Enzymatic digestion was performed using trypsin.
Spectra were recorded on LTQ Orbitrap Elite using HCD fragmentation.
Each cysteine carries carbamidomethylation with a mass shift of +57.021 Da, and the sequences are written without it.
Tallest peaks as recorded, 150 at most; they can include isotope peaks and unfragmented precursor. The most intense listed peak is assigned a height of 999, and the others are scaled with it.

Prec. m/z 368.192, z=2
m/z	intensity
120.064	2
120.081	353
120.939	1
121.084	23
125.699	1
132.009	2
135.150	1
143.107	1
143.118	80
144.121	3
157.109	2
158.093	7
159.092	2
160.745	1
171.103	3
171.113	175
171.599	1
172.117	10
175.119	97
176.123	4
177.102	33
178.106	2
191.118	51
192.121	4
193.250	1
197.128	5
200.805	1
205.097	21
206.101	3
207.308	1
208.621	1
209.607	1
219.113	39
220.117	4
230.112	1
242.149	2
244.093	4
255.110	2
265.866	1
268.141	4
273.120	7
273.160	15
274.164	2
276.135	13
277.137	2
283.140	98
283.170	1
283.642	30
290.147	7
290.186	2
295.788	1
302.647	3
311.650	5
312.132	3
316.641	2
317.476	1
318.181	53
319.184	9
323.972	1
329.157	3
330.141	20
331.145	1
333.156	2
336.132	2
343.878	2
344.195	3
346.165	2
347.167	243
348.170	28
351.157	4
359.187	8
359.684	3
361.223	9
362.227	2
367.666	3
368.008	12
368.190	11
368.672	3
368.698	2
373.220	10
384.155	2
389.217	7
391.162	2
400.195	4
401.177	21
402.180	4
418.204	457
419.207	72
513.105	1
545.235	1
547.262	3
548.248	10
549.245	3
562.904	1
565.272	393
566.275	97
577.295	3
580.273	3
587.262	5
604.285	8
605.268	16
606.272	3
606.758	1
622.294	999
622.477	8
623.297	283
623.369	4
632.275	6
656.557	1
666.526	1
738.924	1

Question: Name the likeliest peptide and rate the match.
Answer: LGFAGDR (0.99)

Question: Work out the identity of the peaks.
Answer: {"120.081": "imm. F", "121.084": "imm. F iso1", "143.118": "a_2", "144.121": "a_2 iso1", "157.109": "y_1-18", "158.093": "y_1-17", "171.113": "b_2", "172.117": "b_2 iso1", "175.119": "y_1", "176.123": "y_1 iso1", "177.102": "internal GF-28", "178.106": "internal GF-28 iso1", "191.118": "internal FA-28", "192.121": "internal FA-28 iso1", "205.097": "internal GF", "206.101": "internal GF iso1", "209.607": "y_4^2", "219.113": "internal FA", "220.117": "internal FA iso1", "244.093": "internal AGD", "273.120": "y_2-17", "276.135": "internal GFA", "277.137": "internal GFA iso1", "283.140": "y_5^2", "283.642": "y_5^2 iso1", "290.147": "y_2", "290.186": "a_3", "302.647": "y_6-18^2", "311.650": "y_6^2", "318.181": "b_3", "319.184": "b_3 iso1", "329.157": "y_3-18", "330.141": "y_3-17", "331.145": "y_3-17 iso1", "333.156": "internal GFAG", "347.167": "y_3", "348.170": "y_3 iso1", "359.187": "p-18^2", "361.223": "a_4", "362.227": "a_4 iso1", "368.190": "p^2", "389.217": "b_4", "391.162": "internal FAGD", "400.195": "y_4-18", "401.177": "y_4-17", "402.180": "y_4-17 iso1", "418.204": "y_4", "419.207": "y_4 iso1", "547.262": "y_5-18", "548.248": "y_5-17", "565.272": "y_5", "566.275": "y_5 iso1", "604.285": "y_6-18", "605.268": "y_6-17", "606.272": "y_6-17 iso1", "622.294": "y_6", "623.297": "y_6 iso1"}

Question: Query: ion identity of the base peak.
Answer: At m/z 622.294: y_6, corresponding to the last 6 residues (GFAGDR), charge 1+.

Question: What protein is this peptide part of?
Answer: Pre-mRNA-splicing factor cdc5 (cdc5, P39964), residues 330 to 336.